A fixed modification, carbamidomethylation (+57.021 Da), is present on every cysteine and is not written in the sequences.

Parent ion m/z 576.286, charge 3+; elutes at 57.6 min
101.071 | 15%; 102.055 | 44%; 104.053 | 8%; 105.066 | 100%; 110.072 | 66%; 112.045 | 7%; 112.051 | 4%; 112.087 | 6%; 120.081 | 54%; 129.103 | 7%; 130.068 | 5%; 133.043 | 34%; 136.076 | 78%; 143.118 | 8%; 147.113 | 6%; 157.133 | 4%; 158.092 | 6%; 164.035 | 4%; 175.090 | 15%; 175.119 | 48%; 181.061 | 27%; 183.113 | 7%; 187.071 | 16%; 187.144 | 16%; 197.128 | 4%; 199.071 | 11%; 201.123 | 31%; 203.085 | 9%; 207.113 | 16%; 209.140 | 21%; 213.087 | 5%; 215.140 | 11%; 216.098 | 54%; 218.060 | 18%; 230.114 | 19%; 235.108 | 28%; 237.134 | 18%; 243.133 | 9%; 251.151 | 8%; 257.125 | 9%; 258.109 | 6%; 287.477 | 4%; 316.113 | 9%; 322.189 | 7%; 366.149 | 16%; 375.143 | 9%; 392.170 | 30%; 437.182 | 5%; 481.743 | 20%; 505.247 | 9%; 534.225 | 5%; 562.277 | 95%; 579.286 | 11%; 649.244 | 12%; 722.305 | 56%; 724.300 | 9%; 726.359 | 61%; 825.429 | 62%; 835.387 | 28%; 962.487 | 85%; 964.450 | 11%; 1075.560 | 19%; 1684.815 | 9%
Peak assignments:
y1 +R 175.12
y4 +FQE 579.29
y5 +F 726.36
y6 +V 825.43
y7 +H 962.49
y7++ 481.74
y8 +I 1075.56
b2 +SQ 216.10
y1-NH3 158.09
b2-NH3 199.07
internal MA-CO 175.09
internal MA 203.09
internal AY-CO 207.11
internal HV-CO 209.14
internal AY 235.11
internal HV 237.13
internal IH 251.15
internal AIH 322.19
internal MAY 366.15
internal MAYA 437.18
imm(Q) 101.07
imm(E) 102.06
imm(M) 104.05
imm(H) 110.07
imm(R-NH3) 112.09
imm(F) 120.08
imm(Y) 136.08
ID: SQMAYAIHVFFQER (prob. 99%)
PTMs: none
Intensity explained: 55%
Backbone bonds with an ion: 7 of 13
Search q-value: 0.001
Protein match: Asparagine--tRNA ligase (asnC, S5ZWS3)
Position in protein: 141-154
Residues whose order the peaks leave open: S1-Q2, M3-A6, F11-E13
Apparently also in the isolation window: AGEEFDIELCGLGCR (3+, m/z 575.93): b3 258.11, y3 392.17, y5 562.28, b6 649.24, y6 722.31, y7 835.39

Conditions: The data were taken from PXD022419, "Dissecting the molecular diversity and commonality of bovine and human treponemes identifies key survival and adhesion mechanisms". Experimental condition: organism: Treponema pedis; material: cell pellet. The digesting enzyme was trypsin. Recorded on Q Exactive.